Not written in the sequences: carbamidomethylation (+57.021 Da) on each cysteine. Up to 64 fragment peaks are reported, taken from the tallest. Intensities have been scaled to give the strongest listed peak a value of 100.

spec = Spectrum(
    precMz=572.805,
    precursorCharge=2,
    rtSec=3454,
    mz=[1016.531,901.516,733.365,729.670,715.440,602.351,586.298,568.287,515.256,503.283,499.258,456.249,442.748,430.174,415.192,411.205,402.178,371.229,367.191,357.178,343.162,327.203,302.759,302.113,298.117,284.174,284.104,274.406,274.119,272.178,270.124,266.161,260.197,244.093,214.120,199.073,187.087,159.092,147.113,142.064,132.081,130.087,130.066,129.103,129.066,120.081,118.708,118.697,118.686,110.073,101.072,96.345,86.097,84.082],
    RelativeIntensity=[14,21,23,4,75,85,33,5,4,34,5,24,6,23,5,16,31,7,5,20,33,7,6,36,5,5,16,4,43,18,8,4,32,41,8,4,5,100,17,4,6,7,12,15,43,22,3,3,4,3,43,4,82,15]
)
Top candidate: GADWIVNEIK (prob. 0.99)
Formula: C52H81N13O16; Monoisotopic mass: 1143.5924 Da; Explained intensity: 77%; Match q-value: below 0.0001; Protein match: NADH dehydrogenase [ubiquinone] flavoprotein 1, mitochondrial (ND-51, Q9VMI3); Position in protein: 87-96; Measured neutral mass: 1143.595 Da
Peak labels: 84.082 -> Imm-K-NH3 | 86.097 -> Imm-L/I | 101.072 -> a2 | 129.066 -> b2 | 129.103 -> y1-H2O | 130.087 -> y1-NH3 | 147.113 -> y1 | 159.092 -> Imm-W | 214.120 -> internal VN | 244.093 -> b3 | 260.197 -> y2 | 274.119 -> internal DW-CO | 302.113 -> internal DW | 327.203 -> internal IVN | 343.162 -> internal VNE | 357.178 -> internal NEI | 371.229 -> y3-H2O | 402.178 -> a4 | 430.174 -> b4 | 442.748 -> y7-NH3(2+) | 456.249 -> internal IVNE | 503.283 -> y4 | 602.351 -> y5 | 715.440 -> y6 | 901.516 -> y7

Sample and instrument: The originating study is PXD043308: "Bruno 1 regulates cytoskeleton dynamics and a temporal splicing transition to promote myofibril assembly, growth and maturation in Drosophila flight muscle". The sample derives from Drosophila melanogaster. Sample conditions: material: flight muscle. Proteins were cut into peptides with trypsin. The instrument in this experiment was Q Exactive HF; ions were fragmented by HCD.